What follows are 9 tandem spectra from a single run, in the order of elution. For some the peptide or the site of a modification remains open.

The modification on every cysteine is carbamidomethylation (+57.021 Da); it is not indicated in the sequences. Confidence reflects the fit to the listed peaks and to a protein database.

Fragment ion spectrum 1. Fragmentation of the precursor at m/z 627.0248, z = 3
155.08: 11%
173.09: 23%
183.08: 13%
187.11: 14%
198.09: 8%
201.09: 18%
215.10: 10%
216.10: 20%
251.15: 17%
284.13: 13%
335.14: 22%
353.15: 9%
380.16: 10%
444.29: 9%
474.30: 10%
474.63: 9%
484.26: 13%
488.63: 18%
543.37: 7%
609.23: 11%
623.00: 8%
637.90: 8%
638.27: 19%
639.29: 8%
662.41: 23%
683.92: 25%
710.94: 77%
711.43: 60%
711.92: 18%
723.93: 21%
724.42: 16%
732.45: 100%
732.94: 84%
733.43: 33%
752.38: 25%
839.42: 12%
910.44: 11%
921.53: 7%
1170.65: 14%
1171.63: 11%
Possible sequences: no confident match
Precursor neutral mass: 1878.053 Da

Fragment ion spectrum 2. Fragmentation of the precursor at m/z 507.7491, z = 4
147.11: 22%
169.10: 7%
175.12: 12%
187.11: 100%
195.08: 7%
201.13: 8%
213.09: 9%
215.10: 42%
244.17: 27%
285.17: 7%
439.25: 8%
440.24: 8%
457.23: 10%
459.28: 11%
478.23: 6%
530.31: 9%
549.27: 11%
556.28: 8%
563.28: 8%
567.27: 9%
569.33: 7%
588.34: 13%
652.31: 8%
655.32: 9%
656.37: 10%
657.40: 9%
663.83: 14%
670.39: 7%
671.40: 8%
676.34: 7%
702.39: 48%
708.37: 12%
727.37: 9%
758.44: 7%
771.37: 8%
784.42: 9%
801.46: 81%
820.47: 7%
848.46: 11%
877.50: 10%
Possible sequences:
1) EKDETVSDCSPHIANIGR (toss-up)
Precursor neutral mass: 2026.967 Da
Assigned peaks: 175.12 y1 | 439.25 y8++ | 459.28 y4 | 530.31 y5 | 655.32 y12-NH3++ | 663.83 y12++ | 771.37 b7-H2O | 877.50 y8

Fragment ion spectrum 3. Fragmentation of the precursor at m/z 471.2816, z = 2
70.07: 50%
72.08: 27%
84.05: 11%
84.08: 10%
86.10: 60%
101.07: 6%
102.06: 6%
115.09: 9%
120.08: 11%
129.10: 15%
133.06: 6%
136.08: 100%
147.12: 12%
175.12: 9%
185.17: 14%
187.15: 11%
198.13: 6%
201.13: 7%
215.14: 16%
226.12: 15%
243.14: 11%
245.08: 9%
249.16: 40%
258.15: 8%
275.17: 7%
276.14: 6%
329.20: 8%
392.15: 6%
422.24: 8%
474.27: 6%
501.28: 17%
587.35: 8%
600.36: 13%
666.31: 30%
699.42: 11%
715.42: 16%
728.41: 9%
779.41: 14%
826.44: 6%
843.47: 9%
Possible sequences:
1) EIVVATPGR (likely)
Precursor neutral mass: 940.549 Da
Assigned peaks: 70.07 imm. P | 72.08 imm. V | 84.05 imm. E-H2O | 86.10 imm. L/I | 102.06 a1 | 175.12 y1 | 215.14 a2 | 243.14 b2 | 329.20 y3 | 501.28 y5 | 600.36 y6 | 699.42 y7

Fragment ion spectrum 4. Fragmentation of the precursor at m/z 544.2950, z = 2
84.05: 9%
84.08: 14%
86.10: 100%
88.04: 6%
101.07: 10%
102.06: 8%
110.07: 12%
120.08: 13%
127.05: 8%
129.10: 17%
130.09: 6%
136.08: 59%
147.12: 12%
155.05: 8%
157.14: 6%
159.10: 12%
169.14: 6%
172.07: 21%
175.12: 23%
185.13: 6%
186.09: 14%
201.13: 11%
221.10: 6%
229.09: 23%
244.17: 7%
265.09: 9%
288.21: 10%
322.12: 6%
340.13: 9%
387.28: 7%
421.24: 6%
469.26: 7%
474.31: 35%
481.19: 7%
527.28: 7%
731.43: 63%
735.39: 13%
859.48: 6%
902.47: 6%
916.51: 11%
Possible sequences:
1) GNGQWASVIR (near certain)
Monoisotopic mass: 1086.5570 Da
Bonds covered: 7 of 9
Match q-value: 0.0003
Precursor neutral mass: 1086.575 Da
Assigned peaks: 84.05 imm. Q-NH3 | 86.10 imm. L/I | 101.07 imm. Q | 155.05 b2-NH3 | 159.10 imm. W | 172.07 b2 | 175.12 y1 | 186.09 internal-GQ | 229.09 b3 | 288.21 y2 | 340.13 b4-NH3 | 387.28 y3 | 421.24 y7-H2O++ | 474.31 y4 | 731.43 y6 | 859.48 y7 | 916.51 y8

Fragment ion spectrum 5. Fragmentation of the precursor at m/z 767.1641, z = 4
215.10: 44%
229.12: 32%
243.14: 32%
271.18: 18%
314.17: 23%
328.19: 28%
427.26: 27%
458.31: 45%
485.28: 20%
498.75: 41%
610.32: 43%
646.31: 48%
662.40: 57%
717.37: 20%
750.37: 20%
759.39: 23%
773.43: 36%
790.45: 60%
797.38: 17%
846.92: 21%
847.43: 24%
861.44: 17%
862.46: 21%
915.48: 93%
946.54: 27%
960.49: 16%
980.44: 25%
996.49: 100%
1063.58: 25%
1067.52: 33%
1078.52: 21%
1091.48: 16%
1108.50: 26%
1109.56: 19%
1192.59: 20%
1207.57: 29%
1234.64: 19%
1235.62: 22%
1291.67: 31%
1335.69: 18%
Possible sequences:
1) DVVK[+43.0058]VGAVDADKHHSLGGQYGVQGFPTIK (long shot)
Precursor neutral mass: 3064.627 Da
Assigned peaks: 215.10 b2 | 243.14 b4++ | 314.17 b3 | 458.31 y4 | 485.28 b4 | 610.32 b18+++ | 662.40 y6 | 759.39 b22+++ | 773.43 y7-NH3 | 790.45 y7 | 946.54 y9

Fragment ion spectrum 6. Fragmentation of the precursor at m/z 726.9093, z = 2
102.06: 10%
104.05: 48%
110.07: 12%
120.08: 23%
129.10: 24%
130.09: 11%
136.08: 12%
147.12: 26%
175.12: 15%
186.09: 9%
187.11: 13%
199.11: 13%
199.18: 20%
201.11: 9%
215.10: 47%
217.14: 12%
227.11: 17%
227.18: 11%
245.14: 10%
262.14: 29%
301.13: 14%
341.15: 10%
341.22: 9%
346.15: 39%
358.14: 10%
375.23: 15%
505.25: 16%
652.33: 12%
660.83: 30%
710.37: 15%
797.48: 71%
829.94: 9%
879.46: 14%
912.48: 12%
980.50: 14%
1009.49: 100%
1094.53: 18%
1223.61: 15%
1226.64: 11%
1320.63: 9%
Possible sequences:
1) LINAEDPPMVVVR (likely)
Precursor neutral mass: 1451.804 Da
Assigned peaks: 102.06 imm. E | 104.05 imm. M | 175.12 y1 | 199.18 a2 | 227.18 b2 | 341.22 b3 | 797.48 y7 | 1226.64 y11

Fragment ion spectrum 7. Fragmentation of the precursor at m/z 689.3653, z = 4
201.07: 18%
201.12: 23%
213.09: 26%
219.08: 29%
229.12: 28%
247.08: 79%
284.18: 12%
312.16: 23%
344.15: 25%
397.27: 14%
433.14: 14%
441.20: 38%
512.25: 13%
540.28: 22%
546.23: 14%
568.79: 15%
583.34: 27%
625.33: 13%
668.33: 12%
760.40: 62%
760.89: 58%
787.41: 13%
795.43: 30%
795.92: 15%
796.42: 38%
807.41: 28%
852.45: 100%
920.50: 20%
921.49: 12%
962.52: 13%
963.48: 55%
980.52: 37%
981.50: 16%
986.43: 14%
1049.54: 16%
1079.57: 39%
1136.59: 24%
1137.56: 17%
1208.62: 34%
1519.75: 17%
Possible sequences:
1) VDIRGPQVDIDVPDVGVQGPDWHLK (very likely)
Monoisotopic mass: 2753.4137 Da
Bonds covered: 8 of 24
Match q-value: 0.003
Precursor neutral mass: 2753.432 Da
Assigned peaks: 201.12 internal-DI-CO | 229.12 internal-DI | 312.16 internal-DVP | 344.15 internal-DID | 540.28 y9++ | 568.79 y10++ | 583.34 y4 | 668.33 internal-PQVDID | 760.40 b14++ | 795.43 y6 | 852.45 y7 | 962.52 b9-H2O | 963.48 b9-NH3 | 980.52 b9 | 1079.57 y9 | 1136.59 y10 | 1208.62 b11 | 1519.75 b14

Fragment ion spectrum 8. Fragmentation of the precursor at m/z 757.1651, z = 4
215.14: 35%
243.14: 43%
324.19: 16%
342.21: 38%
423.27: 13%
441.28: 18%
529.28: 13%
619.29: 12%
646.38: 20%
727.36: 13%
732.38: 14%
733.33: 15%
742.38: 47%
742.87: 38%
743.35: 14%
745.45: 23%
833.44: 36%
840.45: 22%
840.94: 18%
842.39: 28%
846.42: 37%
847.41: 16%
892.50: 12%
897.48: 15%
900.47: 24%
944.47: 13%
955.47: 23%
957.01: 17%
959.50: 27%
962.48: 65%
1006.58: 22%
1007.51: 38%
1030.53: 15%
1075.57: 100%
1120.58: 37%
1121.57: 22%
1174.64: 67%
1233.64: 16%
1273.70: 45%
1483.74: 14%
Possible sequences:
1) HIAQLAGNSDLILPVPAFNVIN[+0.9840]GGSHAGNK (toss-up)
Precursor neutral mass: 3024.631 Da
Assigned peaks: 727.36 y8 | 742.38 y15++ | 842.39 y9 | 955.47 y10 | 1007.51 b10 | 1120.58 b11 | 1233.64 b12 | 1483.74 y15

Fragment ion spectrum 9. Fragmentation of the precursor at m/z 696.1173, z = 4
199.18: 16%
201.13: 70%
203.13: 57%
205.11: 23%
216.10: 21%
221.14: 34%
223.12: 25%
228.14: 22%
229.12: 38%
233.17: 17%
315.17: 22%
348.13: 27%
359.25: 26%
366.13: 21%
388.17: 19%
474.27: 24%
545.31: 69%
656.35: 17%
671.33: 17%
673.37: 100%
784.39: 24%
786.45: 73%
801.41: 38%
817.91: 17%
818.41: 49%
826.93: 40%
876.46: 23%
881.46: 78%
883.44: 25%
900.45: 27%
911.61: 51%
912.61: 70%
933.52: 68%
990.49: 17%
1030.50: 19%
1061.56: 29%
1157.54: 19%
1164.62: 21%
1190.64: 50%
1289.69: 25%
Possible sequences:
1) DLENAFLNLVQCIQNKPLYFADR (toss-up)
Precursor neutral mass: 2780.440 Da
Assigned peaks: 201.13 a2 | 229.12 b2 | 388.17 internal-VQC | 671.33 y5 | 817.91 y13-H2O++ | 818.41 y13-NH3++ | 826.93 y13++ | 876.46 y14++ | 881.46 y7

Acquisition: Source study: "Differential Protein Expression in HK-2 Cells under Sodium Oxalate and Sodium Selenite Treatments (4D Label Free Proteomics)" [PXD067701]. Species sampled: Homo sapiens. Conditions of this sample: strain: HK-2; material: cells; treatment: sodium oxalate. Digestion was done with trypsin. Peptides were fragmented with HCD and the spectra were recorded on Q Exactive.